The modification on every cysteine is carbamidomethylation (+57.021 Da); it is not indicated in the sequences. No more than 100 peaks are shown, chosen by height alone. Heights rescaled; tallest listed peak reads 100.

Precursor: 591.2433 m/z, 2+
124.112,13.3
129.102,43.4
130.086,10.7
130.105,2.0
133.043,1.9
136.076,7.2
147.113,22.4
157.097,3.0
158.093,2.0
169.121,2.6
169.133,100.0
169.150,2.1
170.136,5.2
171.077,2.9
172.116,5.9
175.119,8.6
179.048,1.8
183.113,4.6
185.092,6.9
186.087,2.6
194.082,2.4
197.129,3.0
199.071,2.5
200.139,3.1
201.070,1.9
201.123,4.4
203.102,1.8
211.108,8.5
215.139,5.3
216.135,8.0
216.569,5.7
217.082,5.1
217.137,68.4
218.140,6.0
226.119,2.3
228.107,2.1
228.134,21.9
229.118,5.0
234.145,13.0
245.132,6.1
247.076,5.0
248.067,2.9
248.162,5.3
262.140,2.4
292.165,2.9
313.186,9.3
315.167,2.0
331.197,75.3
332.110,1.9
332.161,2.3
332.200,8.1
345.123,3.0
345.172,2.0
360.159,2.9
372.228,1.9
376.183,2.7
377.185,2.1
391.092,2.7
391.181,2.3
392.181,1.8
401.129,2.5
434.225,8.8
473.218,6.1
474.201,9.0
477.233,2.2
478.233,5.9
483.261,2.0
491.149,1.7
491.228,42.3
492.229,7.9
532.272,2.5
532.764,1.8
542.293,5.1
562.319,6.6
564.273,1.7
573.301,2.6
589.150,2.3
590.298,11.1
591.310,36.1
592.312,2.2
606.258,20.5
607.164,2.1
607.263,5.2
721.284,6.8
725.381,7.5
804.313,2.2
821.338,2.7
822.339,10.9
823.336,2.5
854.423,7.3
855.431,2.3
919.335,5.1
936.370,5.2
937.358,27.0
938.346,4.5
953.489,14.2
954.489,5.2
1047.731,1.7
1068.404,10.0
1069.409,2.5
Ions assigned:
147.11 → y1 +K
234.15 → y2 +S
331.20 → y3 +P
491.23 → y4 +C
606.26 → y5 +N(deam)
721.28 → y6 +D
822.34 → y7 +T
937.36 → y8 +D
1068.40 → y9 +M
245.13 → b2 +IM
360.16 → b3 +D
129.10 → y1-H2O
130.09 → y1-NH3
216.14 → y2-H2O
313.19 → y3-H2O
473.22 → y4-H2O
474.20 → y4-NH3
804.31 → y7-H2O
217.14 → a2
332.16 → a3
157.10 → PS-CO internal
185.09 → PS internal
199.07 → DT-H2O internal
217.08 → DT internal
247.08 → MD internal
332.11 → DTD internal
345.12 → CPS internal
391.09 → DN(deam)C internal
133.04 → Imm-C(cam)
130.11 → y1-H2O M+1
218.14 → a2 M+1
332.20 → y3 M+1
492.23 → y4 M+1
607.26 → y5 M+1
823.34 → y7 M+1
1069.41 → y9 M+1
Candidate: IMDTDN(deam)CPSK
How sure: near certain
Modifications: deamidation on N6; Monoisotopic mass: 1180.4740 Da; Bonds covered: 9 of 9; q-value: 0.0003; Residues the ladder does not order: none

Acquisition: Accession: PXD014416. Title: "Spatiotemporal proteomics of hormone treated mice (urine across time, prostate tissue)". Source organism: Mus musculus. Recorded for this sample: material: prostate; treatment: untreated; time: 8 weeks. Enzyme used for proteolysis: trypsin. Acquisition details: instrument Q Exactive, fragmentation HCD.